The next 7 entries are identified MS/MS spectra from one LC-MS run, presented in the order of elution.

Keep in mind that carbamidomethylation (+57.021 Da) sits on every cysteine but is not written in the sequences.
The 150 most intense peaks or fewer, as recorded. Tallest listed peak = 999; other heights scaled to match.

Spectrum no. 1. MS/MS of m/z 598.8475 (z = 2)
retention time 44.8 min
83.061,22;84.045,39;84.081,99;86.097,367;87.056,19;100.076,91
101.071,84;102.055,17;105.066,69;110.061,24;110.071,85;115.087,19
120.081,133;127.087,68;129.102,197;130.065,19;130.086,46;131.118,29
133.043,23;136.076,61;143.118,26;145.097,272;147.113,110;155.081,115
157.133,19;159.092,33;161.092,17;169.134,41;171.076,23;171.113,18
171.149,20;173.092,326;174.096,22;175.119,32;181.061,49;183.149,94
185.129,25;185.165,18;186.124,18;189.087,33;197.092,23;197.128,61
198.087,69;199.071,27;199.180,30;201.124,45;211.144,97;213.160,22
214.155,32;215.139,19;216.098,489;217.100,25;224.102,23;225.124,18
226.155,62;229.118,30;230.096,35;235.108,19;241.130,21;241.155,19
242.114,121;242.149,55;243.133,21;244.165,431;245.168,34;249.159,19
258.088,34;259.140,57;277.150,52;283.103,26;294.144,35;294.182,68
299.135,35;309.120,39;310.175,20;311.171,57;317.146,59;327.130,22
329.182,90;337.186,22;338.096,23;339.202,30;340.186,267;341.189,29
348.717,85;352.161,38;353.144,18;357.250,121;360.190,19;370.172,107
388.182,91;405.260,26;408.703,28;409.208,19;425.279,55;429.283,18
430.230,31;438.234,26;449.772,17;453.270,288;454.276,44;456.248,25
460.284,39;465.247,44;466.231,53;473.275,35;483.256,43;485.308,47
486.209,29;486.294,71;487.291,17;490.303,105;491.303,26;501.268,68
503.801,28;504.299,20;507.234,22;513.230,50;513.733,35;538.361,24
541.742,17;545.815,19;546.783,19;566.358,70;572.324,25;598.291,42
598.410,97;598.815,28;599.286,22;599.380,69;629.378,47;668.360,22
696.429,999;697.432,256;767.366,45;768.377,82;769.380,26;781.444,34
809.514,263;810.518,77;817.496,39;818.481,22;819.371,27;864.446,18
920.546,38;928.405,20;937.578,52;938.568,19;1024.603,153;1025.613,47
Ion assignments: 696.429 (y6), 216.098 (internal SQ), 244.165 (y2), 86.097 (L/I immonium), 173.092 (b2), 453.270 (internal LPIE), 145.097 (a2), 340.186 (internal PIE), 809.514 (y7), 697.432 (y6 M+1), 129.102 (y1-H2O), 1024.603 (y9), 357.250 (y3), 242.114 (b3-H2O), 155.081 (b2-H2O), 147.113 (y1), 370.172 (b4-H2O), 84.081 (K-NH3 immonium), 211.144 (internal LP), 183.149 (internal LP-CO), 388.182 (b4), 329.182 (internal SQL), 348.717 (y6++), 101.071 (Q immonium), 810.518 (y7 M+1), 486.294 (y4), 198.087 (internal SQ-H2O), 501.268 (b5), 226.155 (y2-H2O), 317.146 (internal TSQ), 311.171 (internal SQL-H2O), 242.149 (internal QL), 937.578 (y8), 1025.613 (y9 M+1), 130.086 (y1-NH3), 454.276 (internal LPIE M+1), 483.256 (b5-H2O), 84.045 (E-H2O immonium), 460.284 (y8-H2O++), 920.546 (y8-NH3), 299.135 (internal TSQ-H2O), 473.275 (a5), 245.168 (y2 M+1), 189.087 (internal TS), 214.155 (internal QL-CO), 430.230 (internal TSQL), 339.202 (internal QLP), 341.189 (internal PIE M+1), 503.801 (y9-H2O++), 405.260 (y7++), 217.100 (internal SQ M+1), 171.076 (internal TS-H2O), 174.096 (b2 M+1), 243.133 (internal IE), 504.299 (y9-H2O++ M+1), 215.139 (internal IE-CO), 360.190 (a4), 225.124 (internal IE-H2O), 161.092 (internal TS-CO), 102.055 (E immonium)
First choice: ATSQLPIELPK
How sure: 0.99
Molecular formula: C54H93N13O17
Explained intensity: 68%

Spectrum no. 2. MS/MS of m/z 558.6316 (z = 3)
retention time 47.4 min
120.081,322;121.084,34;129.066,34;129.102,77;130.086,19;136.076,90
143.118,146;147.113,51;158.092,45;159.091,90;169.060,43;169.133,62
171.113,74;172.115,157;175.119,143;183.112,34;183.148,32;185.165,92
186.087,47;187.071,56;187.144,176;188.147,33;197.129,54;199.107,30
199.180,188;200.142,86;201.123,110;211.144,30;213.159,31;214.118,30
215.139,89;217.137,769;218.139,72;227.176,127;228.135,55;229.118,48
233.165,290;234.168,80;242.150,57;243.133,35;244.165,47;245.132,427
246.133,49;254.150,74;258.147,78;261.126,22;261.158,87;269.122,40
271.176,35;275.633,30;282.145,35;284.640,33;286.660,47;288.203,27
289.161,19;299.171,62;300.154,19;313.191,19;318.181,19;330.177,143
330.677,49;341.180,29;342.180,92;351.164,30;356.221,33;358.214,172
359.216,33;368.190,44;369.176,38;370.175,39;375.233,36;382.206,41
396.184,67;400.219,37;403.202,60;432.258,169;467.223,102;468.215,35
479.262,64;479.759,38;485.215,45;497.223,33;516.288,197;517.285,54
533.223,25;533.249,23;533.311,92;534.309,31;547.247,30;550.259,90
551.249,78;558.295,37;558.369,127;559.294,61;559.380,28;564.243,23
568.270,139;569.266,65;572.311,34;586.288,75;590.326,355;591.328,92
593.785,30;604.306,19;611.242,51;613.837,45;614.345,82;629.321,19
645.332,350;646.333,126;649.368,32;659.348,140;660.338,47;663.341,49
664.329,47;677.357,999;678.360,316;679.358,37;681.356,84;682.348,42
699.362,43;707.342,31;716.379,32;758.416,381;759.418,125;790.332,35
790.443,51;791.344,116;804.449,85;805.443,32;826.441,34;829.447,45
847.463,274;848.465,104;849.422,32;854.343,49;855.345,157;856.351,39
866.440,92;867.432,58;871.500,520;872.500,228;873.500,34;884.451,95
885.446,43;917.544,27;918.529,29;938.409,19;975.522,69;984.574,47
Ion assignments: 677.357 (y7), 590.326 (y6), 678.360 (y7 M+1), 847.463 (y9), 432.258 (y4), 330.177 (y7-H2O++), 175.119 (y1), 659.348 (y7-H2O), 568.270 (b6-H2O), 848.465 (y9 M+1), 467.223 (b5-H2O), 884.451 (b9), 533.311 (y5), 591.328 (y6 M+1), 866.440 (b9-H2O), 681.356 (b7-H2O), 258.147 (y5-H2O++), 586.288 (b6), 975.522 (y10), 396.184 (b4-H2O), 479.262 (y10-H2O++), 299.171 (internal LNA), 867.432 (b9-NH3), 187.071 (b2), 790.443 (y8), 330.677 (y7-H2O++ M+1), 286.660 (y6-H2O++), 660.338 (y7-NH3), 829.447 (y9-H2O), 158.092 (y1-NH3), 699.362 (b7), 169.060 (b2-H2O), 682.348 (b7-NH3), 400.219 (internal LNAT), 679.358 (y7 M+2), 375.233 (y3), 282.145 (b3-H2O), 468.215 (b5-NH3), 271.176 (y2-NH3), 572.311 (y6-H2O), 288.203 (y2), 300.154 (b3)
First choice: EGLNATIQGISGTGSLR
How sure: 0.99
Molecular formula: C69H120N22O26
Explained intensity: 33%

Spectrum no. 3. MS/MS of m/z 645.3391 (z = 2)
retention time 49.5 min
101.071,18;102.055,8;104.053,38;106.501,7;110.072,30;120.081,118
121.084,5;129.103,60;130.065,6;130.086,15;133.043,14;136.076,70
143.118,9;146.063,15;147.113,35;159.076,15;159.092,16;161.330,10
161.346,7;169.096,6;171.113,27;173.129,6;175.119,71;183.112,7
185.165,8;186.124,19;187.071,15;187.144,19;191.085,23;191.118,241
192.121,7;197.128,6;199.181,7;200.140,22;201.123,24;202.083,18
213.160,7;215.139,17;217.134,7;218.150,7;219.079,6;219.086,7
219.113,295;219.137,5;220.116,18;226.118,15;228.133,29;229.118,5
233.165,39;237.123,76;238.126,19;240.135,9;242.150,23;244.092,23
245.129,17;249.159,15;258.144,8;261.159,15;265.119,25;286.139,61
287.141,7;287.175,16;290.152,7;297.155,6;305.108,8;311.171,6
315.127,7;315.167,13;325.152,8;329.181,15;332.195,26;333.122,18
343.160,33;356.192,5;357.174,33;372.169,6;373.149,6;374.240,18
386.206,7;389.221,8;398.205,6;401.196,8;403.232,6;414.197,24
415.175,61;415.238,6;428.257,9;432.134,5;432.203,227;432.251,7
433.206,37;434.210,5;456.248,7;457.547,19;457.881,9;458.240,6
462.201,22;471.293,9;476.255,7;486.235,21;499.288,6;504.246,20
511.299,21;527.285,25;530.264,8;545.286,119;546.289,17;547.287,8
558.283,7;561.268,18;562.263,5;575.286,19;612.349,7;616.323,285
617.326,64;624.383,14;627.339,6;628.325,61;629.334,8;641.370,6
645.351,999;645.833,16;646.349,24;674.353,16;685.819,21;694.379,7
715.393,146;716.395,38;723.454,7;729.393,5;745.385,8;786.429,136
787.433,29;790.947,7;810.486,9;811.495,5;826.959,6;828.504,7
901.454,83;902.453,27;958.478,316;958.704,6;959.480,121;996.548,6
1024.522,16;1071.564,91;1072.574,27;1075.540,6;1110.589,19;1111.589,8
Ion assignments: 958.478 (y9), 219.113 (b2), 616.323 (y5), 191.118 (a2), 432.203 (y3), 715.393 (y6), 786.429 (y7), 959.480 (y9 M+1), 545.286 (y4), 120.081 (F immonium), 1071.564 (y10), 901.454 (y8), 175.119 (y1), 617.326 (y5 M+1), 415.175 (y3-NH3), 286.139 (internal IGD), 233.165 (internal FI-CO), 716.395 (y6 M+1), 433.206 (internal FIGD), 343.160 (internal GDAV), 787.433 (y7 M+1), 902.453 (y8 M+1), 1072.574 (y10 M+1), 171.113 (internal IG), 332.195 (b3), 242.150 (internal AVA), 244.092 (internal GDA), 486.235 (b5-H2O), 504.246 (b5), 575.286 (b6), 220.116 (b2 M+1), 546.289 (y4 M+1), 674.353 (b7), 187.071 (internal DA), 261.159 (internal FI), 159.076 (internal DA-CO), 133.043 (C(cam) immonium), 143.118 (internal IG-CO), 389.221 (b4), 745.385 (b8), 547.287 (a6), 287.141 (internal IGD M+1), 192.121 (a2 M+1), 121.084 (F immonium M+1), 434.210 (internal FIGD M+1)
First choice: AFIGDAVALPCR
How sure: 0.99
Molecular formula: C57H92N16O16S
Explained intensity: 55%

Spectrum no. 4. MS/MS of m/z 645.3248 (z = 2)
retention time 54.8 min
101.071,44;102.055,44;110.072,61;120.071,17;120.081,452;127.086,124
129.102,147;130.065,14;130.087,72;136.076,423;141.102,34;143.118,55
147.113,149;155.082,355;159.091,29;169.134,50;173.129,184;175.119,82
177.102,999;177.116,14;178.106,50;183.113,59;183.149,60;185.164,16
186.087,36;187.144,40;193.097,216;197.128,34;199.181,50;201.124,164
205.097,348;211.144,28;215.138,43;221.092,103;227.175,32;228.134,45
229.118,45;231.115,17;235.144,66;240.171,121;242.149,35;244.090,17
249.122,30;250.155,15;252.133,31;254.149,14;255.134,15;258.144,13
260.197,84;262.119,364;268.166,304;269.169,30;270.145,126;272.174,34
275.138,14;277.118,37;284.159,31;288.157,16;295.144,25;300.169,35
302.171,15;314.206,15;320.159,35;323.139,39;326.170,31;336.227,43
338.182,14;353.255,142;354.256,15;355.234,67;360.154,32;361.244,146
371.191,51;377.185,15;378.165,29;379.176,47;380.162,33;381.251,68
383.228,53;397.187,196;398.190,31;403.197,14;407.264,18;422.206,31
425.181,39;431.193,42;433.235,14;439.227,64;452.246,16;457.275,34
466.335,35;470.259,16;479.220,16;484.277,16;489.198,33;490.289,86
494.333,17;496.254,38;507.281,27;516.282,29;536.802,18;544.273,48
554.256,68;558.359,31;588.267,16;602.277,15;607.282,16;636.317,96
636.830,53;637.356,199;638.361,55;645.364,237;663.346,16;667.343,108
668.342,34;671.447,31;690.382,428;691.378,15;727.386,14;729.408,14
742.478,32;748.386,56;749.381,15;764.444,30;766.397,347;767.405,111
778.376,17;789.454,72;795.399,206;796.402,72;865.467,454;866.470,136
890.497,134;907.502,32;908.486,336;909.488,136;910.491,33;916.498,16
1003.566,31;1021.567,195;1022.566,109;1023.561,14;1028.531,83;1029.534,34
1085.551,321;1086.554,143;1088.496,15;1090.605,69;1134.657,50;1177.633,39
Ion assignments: 177.102 (a2), 865.467 (y7), 120.081 (F immonium), 136.076 (Y immonium), 262.119 (b3), 205.097 (b2), 766.397 (y6), 1085.551 (y9), 193.097 (internal GY-CO), 637.356 (y5), 397.187 (a4), 147.113 (y1), 129.102 (y1-H2O), 361.244 (y3), 1086.554 (y9 M+1), 866.470 (y7 M+1), 767.405 (y6 M+1), 221.092 (internal GY), 636.317 (parent-H2O++), 490.289 (y4), 260.197 (y2), 1028.531 (y8), 130.087 (y1-NH3), 748.386 (y6-H2O), 638.361 (y5 M+1), 178.106 (a2 M+1), 229.118 (internal VE), 102.055 (E immonium), 215.138 (internal TL), 187.144 (internal TL-CO), 425.181 (b4), 277.118 (internal EF), 320.159 (internal GYV), 197.128 (internal TL-H2O), 1029.534 (y8 M+1), 360.154 (internal FET-H2O), 398.190 (a4 M+1), 249.122 (internal EF-CO), 378.165 (internal FET), 433.235 (y7++)
First choice: GFGYVEFETLK
How sure: 0.99
Molecular formula: C62H88N12O18
Explained intensity: 50%
Probably mixed in: SLLVHSVGGGVGQAIVQLAK, charge 3, m/z 645.05; its peaks: 201.124 (b2), 314.206 (b3), 558.359 (y5), 671.447 (y6), 742.478 (y7), 907.502 (b10)

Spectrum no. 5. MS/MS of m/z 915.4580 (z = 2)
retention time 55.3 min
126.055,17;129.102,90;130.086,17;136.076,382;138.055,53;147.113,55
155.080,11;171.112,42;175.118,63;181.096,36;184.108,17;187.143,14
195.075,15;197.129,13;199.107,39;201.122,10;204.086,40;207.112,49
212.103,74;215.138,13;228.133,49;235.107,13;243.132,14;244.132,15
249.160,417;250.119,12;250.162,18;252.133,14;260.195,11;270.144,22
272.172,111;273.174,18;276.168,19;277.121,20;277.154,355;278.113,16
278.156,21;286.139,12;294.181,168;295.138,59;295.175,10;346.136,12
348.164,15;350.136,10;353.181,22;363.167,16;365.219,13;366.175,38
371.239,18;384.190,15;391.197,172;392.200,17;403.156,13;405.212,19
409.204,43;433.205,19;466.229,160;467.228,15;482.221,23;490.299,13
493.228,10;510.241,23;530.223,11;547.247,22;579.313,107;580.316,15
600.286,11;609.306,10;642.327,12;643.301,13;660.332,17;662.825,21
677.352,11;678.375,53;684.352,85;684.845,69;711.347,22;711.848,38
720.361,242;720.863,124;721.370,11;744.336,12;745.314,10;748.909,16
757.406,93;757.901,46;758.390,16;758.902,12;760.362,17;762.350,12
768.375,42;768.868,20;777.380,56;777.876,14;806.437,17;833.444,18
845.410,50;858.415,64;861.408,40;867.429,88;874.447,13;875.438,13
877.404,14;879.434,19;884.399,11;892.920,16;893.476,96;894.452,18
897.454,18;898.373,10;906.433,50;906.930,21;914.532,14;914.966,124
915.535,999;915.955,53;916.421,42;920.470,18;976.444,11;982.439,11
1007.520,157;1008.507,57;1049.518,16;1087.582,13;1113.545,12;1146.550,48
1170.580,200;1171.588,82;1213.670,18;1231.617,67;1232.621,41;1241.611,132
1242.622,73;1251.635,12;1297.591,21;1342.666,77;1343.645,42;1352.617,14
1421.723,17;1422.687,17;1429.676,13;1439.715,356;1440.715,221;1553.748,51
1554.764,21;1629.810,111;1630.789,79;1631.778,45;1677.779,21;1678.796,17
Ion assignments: 249.160 (a2), 136.076 (Y immonium), 1439.715 (y13), 277.154 (b2), 720.361 (y13++), 1440.715 (y13 M+1), 1170.580 (y10), 391.197 (b3), 294.181 (y2), 466.229 (y4), 1007.520 (y9), 1241.611 (y11), 720.863 (y13++ M+1), 579.313 (y5), 893.476 (y8), 129.102 (y1-H2O), 1171.588 (y10 M+1), 1342.666 (y12), 212.103 (internal NP), 1242.622 (y11 M+1), 777.380 (y14++), 147.113 (y1), 678.375 (y6), 1553.748 (y14), 207.112 (internal AY-CO), 228.133 (internal LN), 409.204 (y3), 171.112 (internal LG), 768.375 (y14-H2O++), 199.107 (internal PT), 711.848 (y13-NH3++), 181.096 (internal PT-H2O), 547.247 (internal PTAYN), 270.144 (internal PTA), 711.347 (y13-H2O++), 662.825 (y12-H2O++), 1554.764 (y14 M+1), 278.156 (b2 M+1), 433.205 (internal PTAY), 276.168 (y2-H2O), 250.162 (a2 M+1), 1421.723 (b13), 806.437 (y7), 392.200 (b3 M+1), 660.332 (b6), 184.108 (internal NP-CO), 130.086 (y1-NH3), 1422.687 (y13-NH3), 278.113 (internal YN), 580.316 (y5 M+1), 384.190 (internal NPTA), 252.133 (internal PTA-H2O), 777.876 (y14++ M+1), 643.301 (b6-NH3), 235.107 (internal AY), 642.327 (b6-H2O), 250.119 (internal YN-CO), 286.139 (internal LGD), 721.370 (y13++ M+2)
First choice: YLNPTAYNSQVLGDFK
How sure: 0.99
Molecular formula: C84H124N20O26
Explained intensity: 57%

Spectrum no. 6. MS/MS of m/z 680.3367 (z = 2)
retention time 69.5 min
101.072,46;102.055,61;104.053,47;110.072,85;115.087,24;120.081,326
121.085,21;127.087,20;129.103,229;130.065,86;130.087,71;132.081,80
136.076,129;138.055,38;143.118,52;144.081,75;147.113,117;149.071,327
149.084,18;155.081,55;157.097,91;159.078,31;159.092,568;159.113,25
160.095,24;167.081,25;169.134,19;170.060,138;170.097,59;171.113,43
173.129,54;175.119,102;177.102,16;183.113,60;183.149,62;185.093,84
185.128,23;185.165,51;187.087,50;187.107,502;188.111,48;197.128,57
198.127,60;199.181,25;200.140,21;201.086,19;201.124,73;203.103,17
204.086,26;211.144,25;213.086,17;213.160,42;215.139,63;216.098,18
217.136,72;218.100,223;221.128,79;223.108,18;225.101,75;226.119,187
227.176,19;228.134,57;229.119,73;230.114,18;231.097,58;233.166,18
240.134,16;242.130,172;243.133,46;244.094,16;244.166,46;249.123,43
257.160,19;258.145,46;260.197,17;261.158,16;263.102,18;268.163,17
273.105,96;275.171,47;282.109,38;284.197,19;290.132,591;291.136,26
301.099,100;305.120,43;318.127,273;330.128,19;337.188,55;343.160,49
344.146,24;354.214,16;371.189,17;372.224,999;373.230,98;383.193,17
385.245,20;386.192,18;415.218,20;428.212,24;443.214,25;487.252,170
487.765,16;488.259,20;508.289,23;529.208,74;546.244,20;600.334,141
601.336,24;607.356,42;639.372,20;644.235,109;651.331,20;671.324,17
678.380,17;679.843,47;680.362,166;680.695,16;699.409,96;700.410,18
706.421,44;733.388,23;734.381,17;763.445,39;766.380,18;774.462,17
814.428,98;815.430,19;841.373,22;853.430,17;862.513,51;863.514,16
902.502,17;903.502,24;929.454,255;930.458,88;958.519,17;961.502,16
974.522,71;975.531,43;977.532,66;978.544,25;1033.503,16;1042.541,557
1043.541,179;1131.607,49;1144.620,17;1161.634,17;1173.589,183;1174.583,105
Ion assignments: 372.224 (y3), 290.132 (a2), 159.092 (W immonium), 1042.541 (y9), 318.127 (b2), 929.454 (y8), 129.103 (y1-H2O), 226.119 (internal PQ), 1173.589 (y10), 1043.541 (y9 M+1), 487.252 (y4), 600.334 (y5), 147.113 (y1), 1174.583 (y10 M+1), 814.428 (y7), 373.230 (y3 M+1), 699.409 (y6), 930.458 (y8 M+1), 185.093 (internal DP-CO), 229.119 (internal LD), 201.124 (internal LD-CO), 130.087 (y1-NH3), 185.165 (internal VL-CO), 104.053 (M immonium), 275.171 (y2), 101.072 (Q immonium), 258.145 (y2-NH3), 213.160 (internal VL), 291.136 (a2 M+1), 443.214 (internal LDDV), 160.095 (W immonium M+1), 344.146 (internal LDD), 601.336 (y5 M+1), 488.259 (y4 M+1), 815.430 (y7 M+1), 257.160 (y2-H2O), 330.128 (internal DDV), 700.410 (y6 M+1), 671.324 (parent-H2O++), 213.086 (internal DP), 354.214 (y3-H2O)
First choice: WMLDDVLDPQK
How sure: 0.99
Molecular formula: C61H94N14O19S
Explained intensity: 50%

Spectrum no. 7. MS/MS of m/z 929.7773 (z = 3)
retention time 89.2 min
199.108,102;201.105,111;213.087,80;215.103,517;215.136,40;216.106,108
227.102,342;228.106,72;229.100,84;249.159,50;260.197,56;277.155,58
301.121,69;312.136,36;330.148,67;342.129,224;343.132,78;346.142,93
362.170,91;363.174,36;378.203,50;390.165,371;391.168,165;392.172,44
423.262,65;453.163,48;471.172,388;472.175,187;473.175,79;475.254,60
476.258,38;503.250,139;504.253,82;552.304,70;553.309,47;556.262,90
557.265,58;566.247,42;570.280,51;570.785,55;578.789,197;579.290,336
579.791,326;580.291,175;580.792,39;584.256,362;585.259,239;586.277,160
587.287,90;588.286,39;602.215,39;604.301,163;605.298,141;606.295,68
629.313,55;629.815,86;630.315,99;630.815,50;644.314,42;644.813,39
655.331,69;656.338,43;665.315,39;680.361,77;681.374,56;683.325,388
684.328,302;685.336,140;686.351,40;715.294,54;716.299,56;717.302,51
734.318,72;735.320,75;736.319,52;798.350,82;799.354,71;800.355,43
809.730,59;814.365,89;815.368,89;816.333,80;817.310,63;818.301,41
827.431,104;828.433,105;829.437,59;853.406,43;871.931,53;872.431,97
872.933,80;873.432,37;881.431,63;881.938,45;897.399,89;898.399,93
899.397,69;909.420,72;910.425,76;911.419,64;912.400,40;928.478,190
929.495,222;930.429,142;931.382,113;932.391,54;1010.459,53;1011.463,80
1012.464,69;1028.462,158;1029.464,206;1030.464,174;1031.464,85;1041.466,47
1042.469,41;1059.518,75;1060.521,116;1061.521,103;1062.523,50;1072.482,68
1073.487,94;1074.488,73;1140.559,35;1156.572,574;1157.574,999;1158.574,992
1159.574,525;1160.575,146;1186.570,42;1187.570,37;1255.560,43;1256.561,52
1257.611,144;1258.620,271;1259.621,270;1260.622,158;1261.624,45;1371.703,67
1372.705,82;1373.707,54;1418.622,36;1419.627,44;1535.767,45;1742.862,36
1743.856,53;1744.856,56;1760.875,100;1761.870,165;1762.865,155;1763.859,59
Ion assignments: 1156.572 (y9), 215.103 (b2), 471.172 (internal PDEE), 683.325 (internal PDEEIV), 390.165 (internal PEY), 584.256 (internal PDEEI), 684.328 (internal PDEEIV M+1), 585.259 (internal PDEEI M+1), 342.129 (internal PDE), 578.789 (y9++), 472.175 (internal PDEE M+1), 391.168 (internal PEY M+1), 604.301 (internal PEYLT), 1028.462 (b9), 1257.611 (y10), 685.336 (internal PDEEIV M+2), 503.250 (internal PEYL), 216.106 (b2 M+1), 828.433 (y6 M+1), 827.431 (y6), 346.142 (b3), 504.253 (internal PEYL M+1), 473.175 (internal PDEE M+2), 343.132 (internal PDE M+1), 680.361 (y5), 1059.518 (y8), 734.318 (internal PMTFQE), 552.304 (y4), 330.148 (internal TPM), 423.262 (y3), 475.254 (internal YLTP), 829.437 (y6 M+2), 260.197 (y2), 629.313 (y10++), 570.785 (y9-NH3++ M+1), 1010.459 (b9-H2O), 570.280 (y9-NH3++), 378.203 (internal YLT), 553.309 (y4 M+1), 392.172 (internal PEY M+2), 476.258 (internal YLTP M+1), 312.136 (internal TPM-H2O)
First choice: DVMPDEEIVPEYLTPMTFQEYLK
How sure: 0.99
Molecular formula: C127H191N25O41S2
Explained intensity: 35%

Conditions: Species of origin: Psylliodes chrysocephalus. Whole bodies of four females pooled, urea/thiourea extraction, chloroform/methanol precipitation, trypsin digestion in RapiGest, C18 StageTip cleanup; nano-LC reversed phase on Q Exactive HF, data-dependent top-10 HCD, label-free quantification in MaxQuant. Experimental condition: material: whole body, adult females (pool of 4). The protein sample was treated with trypsin for digestion. Peptide fragmentation: HCD.